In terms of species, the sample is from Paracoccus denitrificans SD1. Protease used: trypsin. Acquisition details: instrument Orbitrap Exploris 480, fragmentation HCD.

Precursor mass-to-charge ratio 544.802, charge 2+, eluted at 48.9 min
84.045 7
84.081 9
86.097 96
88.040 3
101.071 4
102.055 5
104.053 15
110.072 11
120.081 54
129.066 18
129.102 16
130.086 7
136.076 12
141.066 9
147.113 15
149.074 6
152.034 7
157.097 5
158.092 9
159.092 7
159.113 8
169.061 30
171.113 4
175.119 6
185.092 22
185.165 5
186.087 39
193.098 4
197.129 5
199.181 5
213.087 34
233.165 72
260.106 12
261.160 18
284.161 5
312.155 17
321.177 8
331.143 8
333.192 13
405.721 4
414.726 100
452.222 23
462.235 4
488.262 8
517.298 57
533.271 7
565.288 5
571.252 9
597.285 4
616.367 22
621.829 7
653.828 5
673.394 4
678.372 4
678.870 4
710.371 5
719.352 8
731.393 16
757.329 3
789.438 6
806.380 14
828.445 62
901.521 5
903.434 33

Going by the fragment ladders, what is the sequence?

The neutral mass is 1087.589 Da for the 2+ precursor at m/z 544.802.

y series, read from the C-terminus, starting from water plus a proton (19.018):
y1 147.113: +128.095 = K
y3 321.177: +174.064 = maybe A + C, or S + S; order not shown
y5 517.298: +196.121 = maybe P + V; order not shown
y6 616.367: +99.069 = V
y7 731.393: +115.026 = D
y8 828.445: +97.052 = P
Gap from the last y ion to MH+: 260.15 = maybe F + L/I; order not shown

Reading, N- to C-terminus: [260.15]PDV[196.121][174.064]K (unresolved stretches are given as masses).

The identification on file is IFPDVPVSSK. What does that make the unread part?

260.15 = IF (calculated 260.152)
196.121 = PV (calculated 196.121)
174.064 = SS (calculated 174.064)
Peptide mass: 1087.591 Da (calculated).

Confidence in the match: 0.99
Fragment ions:
414.73 y8^2
86.10 imm L/I
233.17 a2
828.45 y8
517.30 y5
120.08 imm F
213.09 int PD
185.09 int PD-CO
616.37 y6
261.16 b2
312.16 int PDV
731.39 y7
129.10 y1-H2O
147.11 y1
84.08 imm K-NH3
321.18 y3
488.26 y9^2
130.09 y1-NH3
284.16 int PVS
197.13 int VP
405.72 y8-H2O^2
88.04 imm D